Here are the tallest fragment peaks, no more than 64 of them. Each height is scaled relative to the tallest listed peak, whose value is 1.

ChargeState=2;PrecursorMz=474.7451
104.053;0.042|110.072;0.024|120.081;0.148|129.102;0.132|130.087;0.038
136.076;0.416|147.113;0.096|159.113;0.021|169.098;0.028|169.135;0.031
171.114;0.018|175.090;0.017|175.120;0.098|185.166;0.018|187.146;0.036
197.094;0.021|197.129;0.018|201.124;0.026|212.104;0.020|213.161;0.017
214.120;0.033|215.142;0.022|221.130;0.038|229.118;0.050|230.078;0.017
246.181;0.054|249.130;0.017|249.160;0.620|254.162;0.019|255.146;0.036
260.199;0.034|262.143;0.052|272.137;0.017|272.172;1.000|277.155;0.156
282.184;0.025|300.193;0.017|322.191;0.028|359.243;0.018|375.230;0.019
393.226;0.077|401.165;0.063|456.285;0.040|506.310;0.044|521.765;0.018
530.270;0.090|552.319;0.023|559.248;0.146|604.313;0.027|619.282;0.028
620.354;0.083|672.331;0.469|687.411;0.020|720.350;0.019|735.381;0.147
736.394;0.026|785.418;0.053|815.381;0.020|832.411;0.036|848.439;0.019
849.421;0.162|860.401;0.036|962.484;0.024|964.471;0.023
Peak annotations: {"y1": 175.12, "y2": 272.17, "y5": 559.25, "y6": 672.33, "y7": 785.42, "b2": 277.16, "y2-H2O": 254.16, "y2-NH3": 255.15, "a2": 249.16, "int(LG)": 171.11, "int(LGDD)": 401.17, "imm Y": 136.08}
Call: YILGDDPR 0.99
Modified residues: none; Error: +4.6 ppm; From protein: histidine kinase (Celly_2951, F0RCA4); Organism: Cellulophaga lytica; Measured neutral mass: 947.476 Da; Order not shown by the fragments: G4-D6

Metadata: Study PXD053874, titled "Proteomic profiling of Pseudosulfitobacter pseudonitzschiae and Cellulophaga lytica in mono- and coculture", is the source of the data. Species in the dataset: Cellulophaga lytica and Pseudosulfitobacter pseudonitzschiae. Sample conditions: material: cells from agar colonies; medium: RMAR agar (1.2% agar). Protease for the digest: trypsin. Spectra from Orbitrap Exploris 480, fragmentation method HCD.